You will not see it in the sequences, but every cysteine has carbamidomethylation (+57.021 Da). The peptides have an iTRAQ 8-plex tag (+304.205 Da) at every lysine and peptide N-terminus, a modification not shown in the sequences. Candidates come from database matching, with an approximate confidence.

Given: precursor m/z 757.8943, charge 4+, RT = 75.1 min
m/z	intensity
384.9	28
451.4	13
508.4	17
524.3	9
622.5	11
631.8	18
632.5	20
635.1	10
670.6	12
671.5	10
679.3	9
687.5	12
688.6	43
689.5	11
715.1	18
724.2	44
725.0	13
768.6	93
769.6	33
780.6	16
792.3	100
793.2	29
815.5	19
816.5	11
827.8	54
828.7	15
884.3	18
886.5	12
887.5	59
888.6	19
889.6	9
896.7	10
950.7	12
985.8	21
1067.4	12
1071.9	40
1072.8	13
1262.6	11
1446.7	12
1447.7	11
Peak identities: no ion series assigned
Proposed peptide: none found
Precursor neutral mass: 3027.548 Da

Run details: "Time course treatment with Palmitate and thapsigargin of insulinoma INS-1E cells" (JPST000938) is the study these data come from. The sample was prepared from Rattus rattus. Experimental condition: material: INS-1E insulinoma cells; strain: INS-1E. Digest: trypsin. The fragmentation method was CID, and the measurements were made on LTQ Orbitrap Velos. MS2 resolution: low (0.5 m/z tolerance).